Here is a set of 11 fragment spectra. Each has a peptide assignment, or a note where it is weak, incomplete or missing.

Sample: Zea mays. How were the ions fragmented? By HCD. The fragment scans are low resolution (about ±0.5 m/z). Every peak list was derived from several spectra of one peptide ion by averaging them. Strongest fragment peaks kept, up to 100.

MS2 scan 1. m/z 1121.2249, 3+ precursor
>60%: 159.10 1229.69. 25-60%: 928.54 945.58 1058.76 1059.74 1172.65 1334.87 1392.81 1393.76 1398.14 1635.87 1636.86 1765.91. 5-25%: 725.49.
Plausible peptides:
* LYSWQGGPIILQQIENEYGNIQGHYGQAGK (0.60)
Matched peaks: 945.58 = y9, 1058.76 = y10, 1172.65 = y11, 1229.69 = y12, 1392.81 = y13, 1635.87 = y15, 928.54 = y9-NH3, 1398.14 = y26-H2O++ or y26-NH3++, 159.10 = W immonium, 1393.76 = y13 M+1

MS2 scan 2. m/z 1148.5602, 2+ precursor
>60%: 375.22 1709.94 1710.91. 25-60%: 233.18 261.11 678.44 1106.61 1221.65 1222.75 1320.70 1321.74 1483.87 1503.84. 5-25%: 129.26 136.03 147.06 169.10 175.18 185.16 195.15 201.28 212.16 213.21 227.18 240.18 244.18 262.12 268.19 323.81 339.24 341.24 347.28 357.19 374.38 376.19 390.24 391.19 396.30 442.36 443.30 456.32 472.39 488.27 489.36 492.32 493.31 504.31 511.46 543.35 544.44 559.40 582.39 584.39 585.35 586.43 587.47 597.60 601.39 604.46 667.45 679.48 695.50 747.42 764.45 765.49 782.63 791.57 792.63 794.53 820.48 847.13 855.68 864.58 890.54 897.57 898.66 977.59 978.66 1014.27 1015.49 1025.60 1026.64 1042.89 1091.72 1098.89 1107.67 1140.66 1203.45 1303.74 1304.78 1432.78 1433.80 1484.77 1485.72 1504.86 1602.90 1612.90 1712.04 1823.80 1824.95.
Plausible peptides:
* LVPYNPEYVDESVLWTESR (0.99)
Matched peaks: 175.18 = y1, 492.32 = y4, 678.44 = y5, 791.57 = y6, 890.54 = y7, 977.59 = y8, 1106.61 = y9, 1221.65 = y10, 1320.70 = y11, 1483.87 = y12, 1612.90 = y13, 1709.94 = y14, 855.68 = y14++, 1823.80 = y15, 213.21 = b2, 587.47 = b5, 244.18 = y2-H2O, 374.38 = y3-NH3, 1303.74 = y11-NH3, 195.15 = b2-H2O, 456.32 = b4-NH3, 667.45 = b6-NH3, 185.16 = a2, 559.40 = a5, 136.03 = Y immonium, 679.48 = y5 M+1, 792.63 = y6 M+1, 978.66 = y8 M+1, 1107.67 = y9 M+1, 1222.75 = y10 M+1, 1304.78 = y11-NH3 M+1, 1321.74 = y11 M+1, 1484.77 = y12 M+1, 1710.91 = y14 M+1, 1824.95 = y15 M+1

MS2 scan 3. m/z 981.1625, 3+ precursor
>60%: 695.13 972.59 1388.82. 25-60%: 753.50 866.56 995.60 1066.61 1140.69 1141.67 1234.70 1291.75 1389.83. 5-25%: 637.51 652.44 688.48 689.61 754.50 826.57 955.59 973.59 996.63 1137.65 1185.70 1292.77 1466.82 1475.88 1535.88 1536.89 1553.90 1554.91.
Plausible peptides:
* PGSVVTFHFPAPASASPGPAAEITFATEGK (0.90)
Matched peaks: 652.44 = y6, 753.50 = y7, 866.56 = y8, 995.60 = y9, 1066.61 = y10, 1137.65 = y11, 1234.70 = y12, 1291.75 = y13, 1388.82 = y14, 695.13 = y14++, 1475.88 = y15, 688.48 = b7, 972.59 = b9, 1140.69 = b11, 1466.82 = b15, 1553.90 = b16, 955.59 = b9-NH3, 689.61 = b14-H2O++, 1535.88 = b16-H2O, 754.50 = y7 M+1, 973.59 = b9 M+1, 996.63 = y9 M+1, 1141.67 = b11 M+1, 1292.77 = y13 M+1, 1389.83 = y14 M+1, 1536.89 = b16-H2O M+1, 1554.91 = b16 M+1

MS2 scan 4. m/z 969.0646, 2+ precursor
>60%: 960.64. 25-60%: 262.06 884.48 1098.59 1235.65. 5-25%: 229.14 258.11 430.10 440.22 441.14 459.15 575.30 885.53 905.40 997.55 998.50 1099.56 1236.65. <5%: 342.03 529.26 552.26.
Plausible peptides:
* QFLSILHTIPVIVVDSR (0.90)
Matched peaks: 262.06 = y2, 575.30 = y5, 884.48 = y8, 997.55 = y9, 1098.59 = y10, 1235.65 = y11, 905.40 = y16++, 258.11 = b2-H2O, 459.15 = b4-NH3 or y4-NH3, 885.53 = y8 M+1, 998.50 = y9 M+1, 1099.56 = y10 M+1, 1236.65 = y11 M+1

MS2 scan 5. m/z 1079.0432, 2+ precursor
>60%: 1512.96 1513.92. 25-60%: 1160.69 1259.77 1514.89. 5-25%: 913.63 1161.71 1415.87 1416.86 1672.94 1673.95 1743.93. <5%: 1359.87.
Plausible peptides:
* NVEAAC(cam)PGVVSC(cam)ADILALAAR (0.90)
Matched peaks: 913.63 = y9, 1160.69 = y11, 1259.77 = y12, 1415.87 = y14, 1512.96 = y15, 1672.94 = y16, 1743.93 = y17, 1161.71 = y11 M+1, 1416.86 = y14 M+1, 1513.92 = y15 M+1, 1673.95 = y16 M+1

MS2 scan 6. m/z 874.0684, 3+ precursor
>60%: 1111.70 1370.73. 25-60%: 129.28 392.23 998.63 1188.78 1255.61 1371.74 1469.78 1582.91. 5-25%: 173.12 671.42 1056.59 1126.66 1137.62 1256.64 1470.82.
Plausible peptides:
* LMFEDEC(cam)ILVDEQDNVIGHESK (0.90)
Matched peaks: 998.63 = y9, 1126.66 = y10, 1255.61 = y11, 1370.73 = y12, 1469.78 = y13, 1582.91 = y14, 1188.78 = y20++, 392.23 = b3, 129.28 = y1-H2O, 173.12 = y3-H2O++, 1256.64 = y11 M+1, 1371.74 = y12 M+1, 1470.82 = y13 M+1

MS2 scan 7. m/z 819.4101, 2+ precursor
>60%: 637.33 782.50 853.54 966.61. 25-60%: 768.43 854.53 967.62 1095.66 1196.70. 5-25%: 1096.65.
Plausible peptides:
* QPSETELALAEHQGK (0.90)
Matched peaks: 782.50 = y7, 853.54 = y8, 966.61 = y9, 1095.66 = y10, 1196.70 = y11, 768.43 = b7-NH3, 854.53 = y8 M+1, 967.62 = y9 M+1, 1096.65 = y10 M+1

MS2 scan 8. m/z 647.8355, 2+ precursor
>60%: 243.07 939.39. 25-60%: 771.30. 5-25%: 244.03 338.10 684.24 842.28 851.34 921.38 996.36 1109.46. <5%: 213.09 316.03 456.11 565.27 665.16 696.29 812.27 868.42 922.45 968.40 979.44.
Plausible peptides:
* LELPASAEAHEK (0.90)
Matched peaks: 684.24 = y6, 771.30 = y7, 842.28 = y8, 939.39 = y9, 243.07 = b2, 921.38 = y9-H2O, 338.10 = b3-H2O

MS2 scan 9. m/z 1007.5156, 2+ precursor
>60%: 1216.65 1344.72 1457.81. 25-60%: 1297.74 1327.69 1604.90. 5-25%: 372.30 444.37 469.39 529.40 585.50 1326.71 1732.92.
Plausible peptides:
* PAIQFIQGTDEQTVPDVR (0.90)
Matched peaks: 585.50 = y5, 1216.65 = y11, 1344.72 = y12, 1457.81 = y13, 1604.90 = y14, 1732.92 = y15, 372.30 = y3-NH3, 469.39 = y4-NH3, 1326.71 = y12-H2O, 1327.69 = y12-NH3, 529.40 = a5

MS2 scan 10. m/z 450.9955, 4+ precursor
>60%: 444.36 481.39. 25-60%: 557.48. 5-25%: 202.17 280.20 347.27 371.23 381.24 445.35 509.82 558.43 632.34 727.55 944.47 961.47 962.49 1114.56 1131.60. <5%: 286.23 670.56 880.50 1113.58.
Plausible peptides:
* NHHNELTDLGIIPSLK (0.90)
Matched peaks: 347.27 = y3, 444.36 = y4, 557.48 = y5, 670.56 = y6, 727.55 = y7, 632.34 = b5, 961.47 = b8, 481.39 = b8++, 1131.60 = b10, 371.23 = b3-H2O, 944.47 = b8-NH3, 1113.58 = b10-H2O, 1114.56 = b10-NH3, 445.35 = y4 M+1, 558.43 = y5 M+1, 962.49 = b8 M+1

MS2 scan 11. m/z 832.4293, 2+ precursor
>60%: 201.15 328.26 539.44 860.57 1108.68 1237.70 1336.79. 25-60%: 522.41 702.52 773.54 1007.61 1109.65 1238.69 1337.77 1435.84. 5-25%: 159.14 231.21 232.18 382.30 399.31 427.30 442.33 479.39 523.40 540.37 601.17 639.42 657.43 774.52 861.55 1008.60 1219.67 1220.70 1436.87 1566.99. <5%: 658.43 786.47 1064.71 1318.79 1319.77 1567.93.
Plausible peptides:
* PMVVETFSAYPPLGR (0.99)
Matched peaks: 232.18 = y2, 442.33 = y4, 539.44 = y5, 702.52 = y6, 773.54 = y7, 860.57 = y8, 1007.61 = y9, 1108.68 = y10, 1237.70 = y11, 1336.79 = y12, 1435.84 = y13, 1566.99 = y14, 328.26 = b3, 427.30 = b4, 657.43 = b6, 522.41 = y5-NH3, 1219.67 = y11-H2O, 1318.79 = y12-H2O, 639.42 = b6-H2O, 786.47 = b7-H2O, 201.15 = a2, 399.31 = a4, 523.40 = y5-NH3 M+1, 540.37 = y5 M+1, 658.43 = b6 M+1, 774.52 = y7 M+1, 861.55 = y8 M+1, 1008.60 = y9 M+1, 1109.65 = y10 M+1, 1238.69 = y11 M+1, 1337.77 = y12 M+1, 1436.87 = y13 M+1, 1567.93 = y14 M+1